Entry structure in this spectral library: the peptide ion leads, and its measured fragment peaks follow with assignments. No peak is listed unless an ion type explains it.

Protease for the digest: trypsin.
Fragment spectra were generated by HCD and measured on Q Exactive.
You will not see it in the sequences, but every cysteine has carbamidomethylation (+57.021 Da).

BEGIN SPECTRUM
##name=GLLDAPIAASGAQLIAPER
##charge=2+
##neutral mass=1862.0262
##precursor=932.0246
143.12 <7> = a2
171.11 <10> = b2
175.12 <9> = y1
183.15 <11> = int PI-CO
211.14 <8> = int PI
229.12 <4> = int LD
242.15 <7> = int QL
282.18 <8> = int API
284.12 <2> = int DAP
284.20 <6> = b3
300.16 <4> = int LDA
342.20 <3> = int LLD
353.22 <11> = int APIA
355.23 <2> = int QLI
381.21 <2> = b4-H2O
384.19 <2> = y3-NH3
397.21 <3> = int LDAP
399.22 <10> = b4
401.21 <36> = y3
440.25 <2> = int PIAAS
442.27 <13> = a5
470.26 <17> = b5
472.25 <51> = y4
549.30 <2> = b6-H2O
567.31 <3> = b6
568.31 <3> = y5-NH3
585.34 <10> = y5
680.40 <7> = b7
697.39 <26> = y14²⁺
698.42 <11> = y6
723.44 <2> = a8
732.91 <3> = y15²⁺
733.42 <4> = b8-H2O
751.44 <6> = b8
809.45 <4> = y7-NH3
822.47 <4> = b9
826.48 <7> = y7
880.49 <2> = y8-NH3
897.52 <6> = y8
909.51 <3> = b10
923.50 <2> = p-NH3²⁺
954.54 <23> = y9
1041.57 <39> = y10
1112.61 <39> = y11
1165.63 <2> = b13
1183.64 <38> = y12
1296.73 <10> = y13
1376.74 <3> = y14-NH3
1393.78 <100> = y14
1464.82 <7> = y15
1579.85 <8> = y16
END SPECTRUM
Probability correct: 0.99

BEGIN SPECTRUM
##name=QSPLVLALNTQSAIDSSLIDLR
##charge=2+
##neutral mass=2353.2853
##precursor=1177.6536
175.12 <27> = y1
183.15 <12> = int PL-CO
198.09 <7> = b2-H2O
211.14 <21> = int PL
216.10 <15> = b2
228.13 <7> = int LN
229.12 <7> = int ID
272.16 <6> = int SAI
288.20 <96> = y2
296.12 <18> = b3-NH3
298.17 <11> = int SPL
299.17 <8> = int ALN
300.16 <8> = int AID
310.21 <35> = int PLV
313.15 <7> = b3
397.24 <13> = int SPLV
400.22 <7> = int ALNT
403.23 <44> = y3
408.23 <15> = b4-H2O
409.21 <42> = b4-NH3
423.30 <18> = int PLVL
426.24 <24> = b4
494.34 <22> = int PLVLA
497.31 <12> = a5
507.29 <22> = b5-H2O
508.28 <57> = b5-NH3
516.31 <13> = y4
525.30 <45> = b5
607.42 <12> = int PLVLAL
620.38 <18> = b6-H2O
621.37 <34> = b6-NH3
629.40 <10> = y5
638.39 <31> = b6
691.42 <12> = b7-H2O
692.40 <41> = b7-NH3
709.43 <38> = b7
716.44 <12> = y6
803.46 <47> = y7
822.51 <25> = b8
918.49 <49> = y8
1031.58 <29> = y9
1037.61 <7> = b10
1061.60 <13> = y20-NH3²⁺
1070.11 <16> = y20²⁺
1102.62 <24> = y10
1168.65 <47> = p-H2O²⁺
1189.64 <53> = y11
1300.68 <12> = y12-NH3
1317.70 <31> = y12
1400.75 <6> = y13-H2O
1401.76 <6> = y13-H2O iso1
1418.75 <49> = y13
1514.80 <10> = y14-H2O
1515.78 <20> = y14-NH3
1532.79 <100> = y14
1628.86 <13> = y15-NH3
1645.88 <71> = y15
1699.90 <14> = y16-NH3
1716.92 <86> = y16
1812.99 <10> = y17-NH3
1830.00 <66> = y17
1929.08 <15> = y18
END SPECTRUM
Probability correct: 0.99

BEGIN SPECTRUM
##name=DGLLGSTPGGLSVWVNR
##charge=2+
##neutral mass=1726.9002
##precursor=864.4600
175.12 <26> = y1
228.13 <5> = int GGL
258.15 <19> = a3
286.14 <51> = b3
289.16 <7> = y2
315.17 <5> = int GGLS
343.16 <7> = int GSTP
388.23 <6> = y3
399.23 <8> = b4
525.27 <6> = b6-H2O
542.80 <13> = y10²⁺
574.31 <15> = y4
626.31 <11> = b7-H2O
760.42 <9> = y6
855.43 <8> = b10
987.54 <7> = y9
1084.59 <100> = y10
1185.64 <16> = y11
1272.67 <11> = y12
1329.70 <32> = y13
END SPECTRUM
Probability correct: 0.99